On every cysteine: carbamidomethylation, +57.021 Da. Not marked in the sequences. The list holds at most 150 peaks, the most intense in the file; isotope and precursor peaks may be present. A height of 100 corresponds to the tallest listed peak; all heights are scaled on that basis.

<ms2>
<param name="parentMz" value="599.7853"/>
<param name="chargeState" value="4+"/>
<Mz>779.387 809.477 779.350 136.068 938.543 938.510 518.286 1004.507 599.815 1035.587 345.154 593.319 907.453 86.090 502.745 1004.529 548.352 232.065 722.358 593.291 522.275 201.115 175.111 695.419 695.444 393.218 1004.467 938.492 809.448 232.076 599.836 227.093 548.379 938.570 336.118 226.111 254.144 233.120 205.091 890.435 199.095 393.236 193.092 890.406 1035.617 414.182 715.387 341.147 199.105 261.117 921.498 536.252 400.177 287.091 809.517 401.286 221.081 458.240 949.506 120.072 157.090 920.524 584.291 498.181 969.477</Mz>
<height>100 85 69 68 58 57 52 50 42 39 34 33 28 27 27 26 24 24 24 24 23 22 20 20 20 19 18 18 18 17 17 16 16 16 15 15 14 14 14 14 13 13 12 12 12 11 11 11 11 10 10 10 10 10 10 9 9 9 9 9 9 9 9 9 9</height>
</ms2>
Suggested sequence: ACLISLGYDIGNDPQGEAEFAR, fairly high
PTMs: only the fixed ones | Elemental formula: C103H158N28O36S | Theoretical neutral mass: 2395.1114 Da | Share of listed intensity explained: 13% | Cleavages seen: 8 of 21 | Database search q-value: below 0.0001 | Species: Homo sapiens | Measured neutral mass: 2395.112 Da | Order not shown by the fragments: A1-C2, S5-G7, Y8-D13, P14-G16, E17-A18, F20-R22
Labelled peaks:
* 393.218 = y3
* 522.275 = y4
* 722.358 = y6
* 1004.467 = y9
* 502.745 = y9^2+
* 232.076 = b2
* 345.154 = b3
* 458.240 = b4
* 715.387 = b7
* 890.406 = y8-NH3

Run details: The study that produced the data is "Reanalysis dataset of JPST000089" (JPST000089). Sample species: Homo sapiens. The sample: strain: TIG-120; material: dermal fibroblast cells. The proteins were cleaved with trypsin. The spectra were recorded on TripleTOF 5600.